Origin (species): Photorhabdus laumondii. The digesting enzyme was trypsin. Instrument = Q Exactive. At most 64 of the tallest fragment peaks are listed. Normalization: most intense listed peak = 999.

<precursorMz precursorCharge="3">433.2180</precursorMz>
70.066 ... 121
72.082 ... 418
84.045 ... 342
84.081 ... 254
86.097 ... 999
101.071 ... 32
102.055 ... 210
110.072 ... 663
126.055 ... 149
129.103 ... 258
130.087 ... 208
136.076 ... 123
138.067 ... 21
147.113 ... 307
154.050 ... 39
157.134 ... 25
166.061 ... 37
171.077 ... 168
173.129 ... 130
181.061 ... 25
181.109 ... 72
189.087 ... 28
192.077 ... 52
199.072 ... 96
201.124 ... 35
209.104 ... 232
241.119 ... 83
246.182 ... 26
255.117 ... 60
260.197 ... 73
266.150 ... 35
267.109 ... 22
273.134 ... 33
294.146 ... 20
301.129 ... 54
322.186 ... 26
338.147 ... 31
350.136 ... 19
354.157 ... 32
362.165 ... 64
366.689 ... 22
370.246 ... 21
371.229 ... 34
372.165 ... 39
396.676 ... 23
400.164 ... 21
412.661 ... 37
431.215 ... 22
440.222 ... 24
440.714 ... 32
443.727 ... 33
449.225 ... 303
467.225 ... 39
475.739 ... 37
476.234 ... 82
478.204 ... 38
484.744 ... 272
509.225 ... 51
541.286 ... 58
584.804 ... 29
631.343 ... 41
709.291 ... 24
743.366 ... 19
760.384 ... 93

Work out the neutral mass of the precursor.
(m/z − 1.00728) × 3 = 1296.632 Da.

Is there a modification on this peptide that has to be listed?
No reportable modification.

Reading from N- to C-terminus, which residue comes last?
Lysine, written K.

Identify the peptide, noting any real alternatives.
ESLAHENEQLK (confidence 99%)

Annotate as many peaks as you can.
84.045  immonium E-H2O
84.081  immonium K-NH3
86.097  immonium L/I
101.071  immonium Q
102.055  a1
110.072  immonium H
129.103  y1-H2O
130.087  y1-NH3
147.113  y1
173.129  int(SL-CO)
181.109  int(AH-CO)
189.087  a2
199.072  b2-H2O
201.124  int(SL)
209.104  int(AH)
260.197  y2
267.109  int(HE)
322.186  int(LAH)
338.147  int(AHE)
370.246  y3-H2O
371.229  y3-NH3
440.222  y7-H2O^2+
440.714  y7-NH3^2+
449.225  y7^2+
475.739  y8-H2O^2+
476.234  y8-NH3^2+
484.744  y8^2+
541.286  y9^2+
584.804  y10^2+
631.343  y5
760.384  y6